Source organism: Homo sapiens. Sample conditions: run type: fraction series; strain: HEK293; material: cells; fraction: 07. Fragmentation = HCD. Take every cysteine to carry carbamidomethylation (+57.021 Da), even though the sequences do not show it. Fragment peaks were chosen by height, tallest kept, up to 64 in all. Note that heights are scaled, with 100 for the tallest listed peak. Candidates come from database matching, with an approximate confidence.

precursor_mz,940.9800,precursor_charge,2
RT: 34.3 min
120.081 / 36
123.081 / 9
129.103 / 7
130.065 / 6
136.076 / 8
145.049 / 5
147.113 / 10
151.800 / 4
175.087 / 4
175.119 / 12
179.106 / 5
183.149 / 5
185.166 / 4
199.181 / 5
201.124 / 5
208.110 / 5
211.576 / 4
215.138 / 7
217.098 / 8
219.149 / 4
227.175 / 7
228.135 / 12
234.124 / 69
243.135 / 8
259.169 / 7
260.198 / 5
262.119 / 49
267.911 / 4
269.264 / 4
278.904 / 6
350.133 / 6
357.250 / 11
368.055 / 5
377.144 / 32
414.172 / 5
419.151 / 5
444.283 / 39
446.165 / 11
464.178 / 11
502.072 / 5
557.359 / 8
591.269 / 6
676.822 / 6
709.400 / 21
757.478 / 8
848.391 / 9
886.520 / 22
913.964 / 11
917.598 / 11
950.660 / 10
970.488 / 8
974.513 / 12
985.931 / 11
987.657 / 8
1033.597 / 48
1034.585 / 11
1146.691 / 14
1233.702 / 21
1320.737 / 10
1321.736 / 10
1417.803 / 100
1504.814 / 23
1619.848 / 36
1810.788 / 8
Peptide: NFDSPSSLFESLISPIK
Est. probability: 0.90
Formula: C86H133N19O28
Monoisotopic mass: 1879.9567 Da
Mass error: -6.0 ppm
Matched intensity: 71%
Cleavages seen: 14 of 16
Protein match: Ribosomal oxygenase 2 (RIOX2, Q8IUF8)
Location: 34-50
Species: Homo sapiens
Neutral mass: 1879.945 Da
Annotation:
- 1417.80: y13+
- 234.12: a2+
- 262.12: b2+
- 1033.60: y9+
- 444.28: y4+
- 1619.85: y15+
- 120.08: imm F
- 377.14: b3+
- 1504.81: y14+
- 886.52: y8+
- 1233.70: y11+
- 709.40: y13++
- 1146.69: y10+
- 357.25: y3+
- 464.18: b4+
- 446.17: b4-H2O+
- 1321.74: y12+ iso1
- 147.11: y1+
- 1320.74: y12+
- 848.39: b8+
- 757.48: y7+
- 557.36: y5+
- 227.18: internal-LI
- 129.10: y1-H2O+
- 350.13: internal-FDS
- 201.12: internal-SL
- 199.18: internal-LI-CO
- 260.20: y2+